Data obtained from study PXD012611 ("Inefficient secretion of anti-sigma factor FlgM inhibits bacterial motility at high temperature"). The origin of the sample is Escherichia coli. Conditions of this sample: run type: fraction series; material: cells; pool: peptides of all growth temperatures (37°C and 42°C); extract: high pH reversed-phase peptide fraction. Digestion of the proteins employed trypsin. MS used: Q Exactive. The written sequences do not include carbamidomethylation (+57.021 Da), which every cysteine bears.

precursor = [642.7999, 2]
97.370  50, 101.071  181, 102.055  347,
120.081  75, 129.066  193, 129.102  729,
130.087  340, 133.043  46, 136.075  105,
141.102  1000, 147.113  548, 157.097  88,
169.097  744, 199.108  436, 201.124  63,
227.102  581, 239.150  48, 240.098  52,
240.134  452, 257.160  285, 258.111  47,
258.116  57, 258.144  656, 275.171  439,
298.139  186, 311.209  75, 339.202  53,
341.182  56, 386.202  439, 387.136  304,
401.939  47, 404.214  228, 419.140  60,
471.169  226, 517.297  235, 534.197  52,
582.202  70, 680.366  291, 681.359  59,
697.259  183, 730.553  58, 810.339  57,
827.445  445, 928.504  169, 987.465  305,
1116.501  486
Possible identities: {"APECFYIEQK": "99%"}
Precursor error: -0.3 ppm
Share of listed intensity explained: 79%
Bonds covered: 7 of 9
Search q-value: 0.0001
Organism: Escherichia coli
Observed mass: 1283.585 Da
Assigned peaks: 147.113 y1 | 275.171 y2 | 404.214 y3 | 517.297 y4 | 680.366 y5 | 987.465 y7 | 1116.501 y8 | 169.097 b2 | 298.139 b3 | 129.102 y1-H2O | 130.087 y1-NH3 | 257.160 y2-H2O | 258.144 y2-NH3 | 386.202 y3-H2O | 141.102 a2 | 199.108 internal-PE-CO | 227.102 internal-PE | 240.098 internal-EQ-H2O | 258.111 internal-EQ | 471.169 internal-CFY | 697.259 internal-PECFY | 101.071 Imm-Q | 102.055 Imm-E | 120.081 Imm-F | 133.043 Imm-C(cam) | 136.075 Imm-Y